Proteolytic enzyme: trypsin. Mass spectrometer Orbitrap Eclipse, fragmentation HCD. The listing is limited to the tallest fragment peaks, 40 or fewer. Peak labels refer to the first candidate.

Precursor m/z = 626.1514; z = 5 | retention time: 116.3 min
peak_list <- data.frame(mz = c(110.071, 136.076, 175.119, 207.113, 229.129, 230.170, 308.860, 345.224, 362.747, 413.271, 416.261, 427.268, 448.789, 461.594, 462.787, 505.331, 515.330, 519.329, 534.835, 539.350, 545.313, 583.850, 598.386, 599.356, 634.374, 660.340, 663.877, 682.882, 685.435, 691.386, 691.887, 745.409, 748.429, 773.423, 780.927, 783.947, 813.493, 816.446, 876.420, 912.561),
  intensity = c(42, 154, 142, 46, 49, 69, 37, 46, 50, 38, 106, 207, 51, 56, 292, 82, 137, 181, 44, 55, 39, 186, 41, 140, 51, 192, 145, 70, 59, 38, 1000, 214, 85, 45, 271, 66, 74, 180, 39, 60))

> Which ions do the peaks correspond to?
110.07 -> imm. H | 136.08 -> imm. Y | 175.12 -> y1 | 229.13 -> y2-NH3 | 230.17 -> tag ion | 308.86 -> b4 3+ | 345.22 -> y3 | 362.75 -> b2 2+ | 416.26 -> y4 | 427.27 -> b3 2+ | 461.59 -> b8 3+ | 462.79 -> b4 2+ | 515.33 -> y5 | 519.33 -> b5 2+ | 534.84 -> y10 2+ | 583.85 -> b6 2+ | 599.36 -> y11 2+ | 634.37 -> b7 2+ | 663.88 -> y12 2+ | 682.88 -> b8-H2O 2+ | 685.44 -> y7 | 691.89 -> b8 2+ | 745.41 -> y13 2+ | 748.43 -> b9 2+ | 780.93 -> y14 2+ | 783.95 -> b10 2+ | 813.49 -> y8 | 816.45 -> y15 2+ | 912.56 -> y9

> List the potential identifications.
1) [TMT6plex]-K[TMT6plex]HEAIETDIAAYEERVQAVVAVAR	0.99

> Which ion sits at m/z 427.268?
m/z 427.268 is assigned as b3 2+, that is, the first 3 residues (KHE), charge 2+.